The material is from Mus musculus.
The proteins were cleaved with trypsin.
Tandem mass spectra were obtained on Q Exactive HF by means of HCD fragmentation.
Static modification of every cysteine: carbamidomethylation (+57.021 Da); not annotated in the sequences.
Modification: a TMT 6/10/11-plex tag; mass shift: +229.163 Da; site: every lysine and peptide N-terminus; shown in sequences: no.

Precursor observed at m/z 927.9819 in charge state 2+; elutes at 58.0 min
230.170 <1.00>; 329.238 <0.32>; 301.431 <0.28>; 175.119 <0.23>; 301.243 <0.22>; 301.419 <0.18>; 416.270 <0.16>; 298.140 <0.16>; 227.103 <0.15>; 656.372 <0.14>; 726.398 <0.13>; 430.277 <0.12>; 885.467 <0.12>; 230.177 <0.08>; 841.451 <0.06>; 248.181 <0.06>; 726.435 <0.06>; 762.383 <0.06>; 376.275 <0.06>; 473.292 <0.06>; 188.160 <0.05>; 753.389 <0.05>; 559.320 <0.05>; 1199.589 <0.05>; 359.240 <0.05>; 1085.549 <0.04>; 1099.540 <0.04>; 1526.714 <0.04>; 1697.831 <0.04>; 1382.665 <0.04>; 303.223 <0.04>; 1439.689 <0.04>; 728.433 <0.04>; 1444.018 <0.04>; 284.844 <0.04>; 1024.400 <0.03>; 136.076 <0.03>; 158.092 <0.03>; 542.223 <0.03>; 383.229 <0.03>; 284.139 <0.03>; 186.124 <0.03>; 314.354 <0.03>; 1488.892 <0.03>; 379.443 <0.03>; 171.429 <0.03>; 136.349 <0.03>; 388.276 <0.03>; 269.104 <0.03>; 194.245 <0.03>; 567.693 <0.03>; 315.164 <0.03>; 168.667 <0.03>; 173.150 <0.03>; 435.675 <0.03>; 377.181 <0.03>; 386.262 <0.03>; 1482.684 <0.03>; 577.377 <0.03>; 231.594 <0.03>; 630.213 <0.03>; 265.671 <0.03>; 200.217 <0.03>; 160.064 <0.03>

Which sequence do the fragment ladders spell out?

The neutral mass is 1853.949 Da for the 2+ precursor at m/z 927.9819.

y ions read from the C-terminal end; the starting point is water plus a proton (19.018):
y1 175.119: +156.101 = R
y3 359.240: +184.121 = maybe A + L/I; order not shown
y4 430.277: +71.037 = A
y5 559.320: +129.043 = E
y6 656.372: +97.052 = P
y8 841.451: +185.079 = maybe A + N, or G + Q; order not shown
y10 1099.540: +258.089 = perhaps E + E
y12 1382.665: +283.125 = maybe P + W; order not shown
y13 1439.689: +57.024 = G
y14 1526.714: +87.025 = S
Gap between the last y ion and the whole peptide (MH+): 328.24 = V with the terminal +229.16

b ions, from the N-terminus, starting at a proton (1.007):
b1 329.238: +328.231 = V with the terminal +229.16
b2 416.270: +87.032 = S
b3 473.292: +57.022 = G
b? 885.467: +412.175 = unidentified residues
b? 1085.549: +200.082 = maybe A + E; order not shown
b? 1199.589: +114.040 = N

Across the two ladders, b 885.467 to the complement of y 1099.540: 129.04 = E
Across the two ladders, b 885.467 to the complement of y 841.451: 129.05 = E
Across the two ladders, b 1085.549 to the complement of y 841.451: 71.04 = A

These steps get as far as VSG(283.125 Da)EEANPEA(184.121 Da)R, leaving the gaps open.

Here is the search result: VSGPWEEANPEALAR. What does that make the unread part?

283.125 Da is PW, whose residues add up to 283.132.
184.121 Da is LA, whose residues add up to 184.121.
Peptide mass: 1853.947 Da (calculated).

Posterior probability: 99%
Matched peaks:
ion	m/z
cleaved tag	230.17
b1	329.24
y1	175.12
a1	301.24
b2	416.27
int(PEA)	298.14
y6	656.37
y4	430.28
b6	885.47
y8	841.45
b3	473.29
y7-NH3	753.39
y5	559.32
b9	1199.59
y3	359.24
b8	1085.55
y10	1099.54
y14	1526.71
y12	1382.67
y13	1439.69
y1-NH3	158.09
int(PWEE)	542.22
a2	388.28